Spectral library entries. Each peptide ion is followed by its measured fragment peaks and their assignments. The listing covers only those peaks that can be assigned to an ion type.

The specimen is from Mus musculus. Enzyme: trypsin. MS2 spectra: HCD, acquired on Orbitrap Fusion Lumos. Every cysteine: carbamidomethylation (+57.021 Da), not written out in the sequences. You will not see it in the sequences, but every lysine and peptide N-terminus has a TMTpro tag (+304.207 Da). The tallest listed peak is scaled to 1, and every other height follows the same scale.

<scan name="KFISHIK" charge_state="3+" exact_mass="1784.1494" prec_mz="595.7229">
<mz>110.071 120.081 305.214 369.262 442.797 451.320 499.338 542.856 564.404 602.379 611.386 667.927 701.465 788.496 901.579 1048.644</mz>
<abundance>0.34 0.15 0.38 0.12 0.10 1.00 0.24 0.18 0.35 0.06 0.33 0.09 0.26 0.23 0.07 0.11</abundance>
<annotation>"Imm-H" "Imm-F" "intact tag" "b1++" "b2++" "y1+" "b3++" "b4++" "y2+" "b5-H2O++" "b5++" "b6++" "y3+" "y4+" "y5+" "y6+"</annotation>
</scan>
Conf.: firm, 99%